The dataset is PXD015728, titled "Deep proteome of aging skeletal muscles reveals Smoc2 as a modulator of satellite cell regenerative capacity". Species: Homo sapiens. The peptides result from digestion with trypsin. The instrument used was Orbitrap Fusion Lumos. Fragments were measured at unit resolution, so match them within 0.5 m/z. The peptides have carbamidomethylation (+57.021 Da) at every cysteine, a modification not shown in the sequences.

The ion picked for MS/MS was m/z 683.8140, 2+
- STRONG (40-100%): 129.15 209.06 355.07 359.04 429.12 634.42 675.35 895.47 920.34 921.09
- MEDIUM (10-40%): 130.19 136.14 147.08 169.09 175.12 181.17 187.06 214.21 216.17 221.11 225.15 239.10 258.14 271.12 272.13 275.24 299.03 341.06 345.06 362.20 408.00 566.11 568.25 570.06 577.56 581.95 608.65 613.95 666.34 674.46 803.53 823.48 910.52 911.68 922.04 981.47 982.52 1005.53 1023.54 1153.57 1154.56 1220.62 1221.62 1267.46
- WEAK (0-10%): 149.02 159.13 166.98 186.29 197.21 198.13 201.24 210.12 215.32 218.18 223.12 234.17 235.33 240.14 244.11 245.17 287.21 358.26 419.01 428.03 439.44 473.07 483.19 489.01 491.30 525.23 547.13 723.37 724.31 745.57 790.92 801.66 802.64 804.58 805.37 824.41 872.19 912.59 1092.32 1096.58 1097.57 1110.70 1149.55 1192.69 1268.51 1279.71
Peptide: VNGDASPAAAESGAK, carrying a sodium ion in place of a proton (+21.982 Da) at an undetermined site, 90%
Species: Homo sapiens | Precursor neutral mass: 1365.613 Da
Peak assignments: 147.08 = y1 +K, 218.18 = y2 +A, 275.24 = y3 +G, 362.20 = y4 +S, 491.30 = y5 +E, 1096.58 = y12, 1153.57 = y13 +G, 577.56 = y13 2+, 1267.46 = y14 +N, 634.42 = y14 2+, 214.21 = b2 +VN, 271.12 = b3 +G, 408.00 = b4 +D[Cation:Na], 566.11 = b6 +AS, 1005.53 = b11, 1092.32 = b12 +S, 1149.55 = b13 +G, 1220.62 = b14 +A, 129.15 = y1-H2O, 201.24 = y2-NH3, 258.14 = y3-NH3, 197.21 = b2-NH3, 186.29 = a2, 1097.57 = y12 isotope, 1154.56 = y13 isotope, 1221.62 = b14 isotope, 1268.51 = y14 isotope